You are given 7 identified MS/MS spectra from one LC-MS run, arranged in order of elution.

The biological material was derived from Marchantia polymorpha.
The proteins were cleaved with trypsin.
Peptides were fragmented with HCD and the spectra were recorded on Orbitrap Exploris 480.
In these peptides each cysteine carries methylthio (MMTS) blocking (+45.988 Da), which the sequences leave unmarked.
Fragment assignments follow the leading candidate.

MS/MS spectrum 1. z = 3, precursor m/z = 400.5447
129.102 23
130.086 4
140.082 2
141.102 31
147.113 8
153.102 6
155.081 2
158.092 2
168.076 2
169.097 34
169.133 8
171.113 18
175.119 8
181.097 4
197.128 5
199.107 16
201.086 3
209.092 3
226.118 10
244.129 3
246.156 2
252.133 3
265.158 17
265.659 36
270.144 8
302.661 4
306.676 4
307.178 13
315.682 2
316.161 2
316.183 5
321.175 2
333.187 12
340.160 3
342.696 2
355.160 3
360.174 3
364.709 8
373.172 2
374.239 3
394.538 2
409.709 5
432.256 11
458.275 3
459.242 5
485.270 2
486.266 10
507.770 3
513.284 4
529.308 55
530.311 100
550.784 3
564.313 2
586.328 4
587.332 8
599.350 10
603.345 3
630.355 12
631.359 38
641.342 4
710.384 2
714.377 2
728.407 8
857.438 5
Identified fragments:
y1+: 147.113
y3+: 374.239
y5+: 599.350
y7+: 857.438
y9++: 550.784
y1-H2O+: 129.102
y1-NH3+: 130.086
y4-NH3+: 485.270
y6-H2O+: 710.384
precursor-H2O+++: 394.538
Best candidate: VDKEEPQNLK
ID confidence: fairly high
Likely co-fragmented peptide: APTPVSAR/2 at m/z 399.73, with b2+ 169.097, y1+ 175.119, y2+ 246.156, b3+ 270.144, y3+ 333.187, y4+ 432.256, y5+ 529.308, y6+ 630.355

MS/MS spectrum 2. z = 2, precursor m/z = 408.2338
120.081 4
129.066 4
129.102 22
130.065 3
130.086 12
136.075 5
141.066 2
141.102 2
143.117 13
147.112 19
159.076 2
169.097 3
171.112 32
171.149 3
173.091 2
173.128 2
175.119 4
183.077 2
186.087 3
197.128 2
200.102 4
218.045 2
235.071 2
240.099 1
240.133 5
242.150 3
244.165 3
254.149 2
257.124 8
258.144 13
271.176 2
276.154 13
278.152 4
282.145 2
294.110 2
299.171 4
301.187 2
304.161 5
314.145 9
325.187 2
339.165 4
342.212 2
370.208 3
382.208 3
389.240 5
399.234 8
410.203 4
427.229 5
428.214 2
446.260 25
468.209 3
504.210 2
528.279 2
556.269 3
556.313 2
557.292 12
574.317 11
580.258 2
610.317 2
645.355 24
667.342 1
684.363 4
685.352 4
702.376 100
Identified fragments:
y1+: 147.112
y2+: 276.154
y3+: 389.240
y4+: 446.260
y5+: 574.317
y6+: 645.355
y7+: 702.376
b2+: 171.112
b3+: 242.150
b4+: 370.208
b5+: 427.229
y1-H2O+: 129.102
y1-NH3+: 130.086
y2-H2O+: 258.144
y5-NH3+: 557.292
y7-H2O+: 684.363
y7-NH3+: 685.352
b5-NH3+: 410.203
a2+: 143.117
a4+: 342.212
a5+: 399.234
int. GA: 129.066
int. QG: 186.087
int. AQ: 200.102
int. GAQ: 257.124
int. QGL: 299.171
int. GAQG: 314.145
int. QGLE: 428.214
Best candidate: LGAQGLEK
ID confidence: high

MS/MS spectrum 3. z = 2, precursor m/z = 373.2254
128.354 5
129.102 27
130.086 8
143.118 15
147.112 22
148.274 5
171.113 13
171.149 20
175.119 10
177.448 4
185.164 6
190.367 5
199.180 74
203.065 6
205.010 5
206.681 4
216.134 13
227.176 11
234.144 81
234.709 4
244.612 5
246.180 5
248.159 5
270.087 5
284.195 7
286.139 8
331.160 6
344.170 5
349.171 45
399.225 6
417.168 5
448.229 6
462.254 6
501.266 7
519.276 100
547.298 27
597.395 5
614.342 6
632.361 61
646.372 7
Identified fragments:
y1+: 147.112
y2+: 234.144
y3+: 349.171
y4+: 462.254
y5+: 519.276
y6+: 632.361
b2+: 227.176
b3+: 284.195
y1-H2O+: 129.102
y1-NH3+: 130.086
y2-H2O+: 216.134
y3-H2O+: 331.160
y5-H2O+: 501.266
a2+: 199.180
int. LG-CO: 143.118
int. LG: 171.113
int. DS: 203.065
int. GID: 286.139
int. LGID: 399.225
Best candidate: ILGIDSK
ID confidence: high

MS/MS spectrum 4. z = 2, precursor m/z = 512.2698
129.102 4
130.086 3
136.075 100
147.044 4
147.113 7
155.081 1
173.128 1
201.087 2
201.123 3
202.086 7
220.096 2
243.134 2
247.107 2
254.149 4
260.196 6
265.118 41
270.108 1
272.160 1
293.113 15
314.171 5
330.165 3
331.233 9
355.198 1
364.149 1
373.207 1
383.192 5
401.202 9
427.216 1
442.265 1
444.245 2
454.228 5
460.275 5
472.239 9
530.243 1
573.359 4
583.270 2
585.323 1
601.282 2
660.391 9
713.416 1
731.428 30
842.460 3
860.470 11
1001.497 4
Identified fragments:
y1+: 147.113
y2+: 260.196
y3+: 331.233
y4+: 460.275
y5+: 573.359
y6+: 660.391
y7+: 731.428
y8+: 860.470
b2+: 293.113
b3+: 364.149
y1-H2O+: 129.102
y1-NH3+: 130.086
y4-H2O+: 442.265
y7-H2O+: 713.416
y8-H2O+: 842.460
a2+: 265.118
int. SL-CO: 173.128
int. EA: 201.087
int. SL: 201.123
int. LE: 243.134
int. ASL-H2O: 254.149
int. ASL: 272.160
int. LEA: 314.171
int. SLE: 330.165
int. EASL: 401.202
imm Y: 136.075
Best candidate: YEASLEAIK
ID confidence: high

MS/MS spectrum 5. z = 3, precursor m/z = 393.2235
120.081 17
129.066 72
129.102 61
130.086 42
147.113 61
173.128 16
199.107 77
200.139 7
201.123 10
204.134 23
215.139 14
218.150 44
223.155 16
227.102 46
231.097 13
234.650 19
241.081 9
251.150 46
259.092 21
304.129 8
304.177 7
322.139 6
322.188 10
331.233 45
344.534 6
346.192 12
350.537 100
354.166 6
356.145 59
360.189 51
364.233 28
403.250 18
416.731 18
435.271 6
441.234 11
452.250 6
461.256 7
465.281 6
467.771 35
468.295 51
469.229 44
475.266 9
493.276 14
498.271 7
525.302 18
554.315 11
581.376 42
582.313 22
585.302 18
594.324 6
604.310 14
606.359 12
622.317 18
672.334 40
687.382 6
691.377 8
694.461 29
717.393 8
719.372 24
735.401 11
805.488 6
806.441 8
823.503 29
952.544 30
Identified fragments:
y1+: 147.113
y2+: 218.150
y3+: 331.233
y4+: 468.295
y4++: 234.650
y5+: 581.376
y6+: 694.461
y7+: 823.503
y8+: 952.544
y9++: 525.302
y9+++: 350.537
b2+: 129.066
y1-H2O+: 129.102
y1-NH3+: 130.086
y2-H2O+: 200.139
y2-NH3+: 201.123
y7-H2O+: 805.488
y7-H2O++: 403.250
y8-H2O++: 467.771
int. HLA: 322.188
int. PEE: 356.145
int. ILH: 364.233
int. LHLA: 435.271
int. PEEI: 469.229
int. EILH: 493.276
int. PEEIL: 582.313
int. PEEILH: 719.372
Best candidate: GAPEEILHLAK
ID confidence: high

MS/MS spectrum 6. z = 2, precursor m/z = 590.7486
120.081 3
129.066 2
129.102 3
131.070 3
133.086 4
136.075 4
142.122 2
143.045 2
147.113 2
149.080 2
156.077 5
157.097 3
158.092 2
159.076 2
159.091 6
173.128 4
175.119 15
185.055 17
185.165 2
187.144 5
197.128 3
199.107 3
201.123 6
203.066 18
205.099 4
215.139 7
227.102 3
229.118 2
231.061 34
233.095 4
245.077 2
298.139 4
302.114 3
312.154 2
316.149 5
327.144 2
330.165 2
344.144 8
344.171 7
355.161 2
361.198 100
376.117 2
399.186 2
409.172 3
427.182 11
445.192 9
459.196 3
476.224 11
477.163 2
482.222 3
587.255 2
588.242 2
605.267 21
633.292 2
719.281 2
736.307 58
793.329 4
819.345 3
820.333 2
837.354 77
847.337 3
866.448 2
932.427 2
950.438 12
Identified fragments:
y1+: 175.119
y2+: 361.198
y3+: 476.224
y4+: 605.267
y5+: 736.307
y6+: 837.354
y7+: 950.438
b2+: 231.061
b3+: 344.144
b4+: 445.192
y1-NH3+: 158.092
y2-NH3+: 344.171
y3-NH3+: 459.196
y4-H2O+: 587.255
y4-NH3+: 588.242
y5-NH3+: 719.281
y6-H2O+: 819.345
y6-NH3+: 820.333
y7-H2O+: 932.427
b4-H2O+: 427.182
a2+: 203.066
a3+: 316.149
int. LT-CO: 187.144
int. LT-H2O: 197.128
int. DL-CO: 201.123
int. TM-CO: 205.099
int. LT: 215.139
int. DL: 229.118
int. TM: 233.095
int. ED: 245.077
int. DW: 302.114
int. DLT-H2O: 312.154
int. DLT: 330.165
int. MED: 376.117
int. TMED: 477.163
imm W: 159.091
Best candidate: DDLTMEDWR
ID confidence: high

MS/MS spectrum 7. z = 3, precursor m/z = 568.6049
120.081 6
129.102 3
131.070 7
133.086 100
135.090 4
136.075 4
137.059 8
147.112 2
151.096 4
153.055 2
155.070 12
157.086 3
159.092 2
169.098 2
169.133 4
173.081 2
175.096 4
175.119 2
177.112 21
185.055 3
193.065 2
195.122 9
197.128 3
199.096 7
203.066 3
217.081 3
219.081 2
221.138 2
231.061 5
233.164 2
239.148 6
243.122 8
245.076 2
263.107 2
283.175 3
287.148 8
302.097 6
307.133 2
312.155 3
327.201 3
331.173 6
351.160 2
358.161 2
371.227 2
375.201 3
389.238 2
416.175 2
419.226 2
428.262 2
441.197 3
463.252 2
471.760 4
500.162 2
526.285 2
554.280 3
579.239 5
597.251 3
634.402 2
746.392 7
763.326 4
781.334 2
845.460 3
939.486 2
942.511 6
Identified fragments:
y1+: 147.112
y3+: 389.238
y3++: 195.122
y6+: 746.392
y7+: 845.460
y8+: 942.511
y8++: 471.760
b2+: 231.061
b3+: 302.097
y1-H2O+: 129.102
y3-H2O+: 371.227
a2+: 203.066
Best candidate: DDAMSELPVDELIEK
ID confidence: fairly high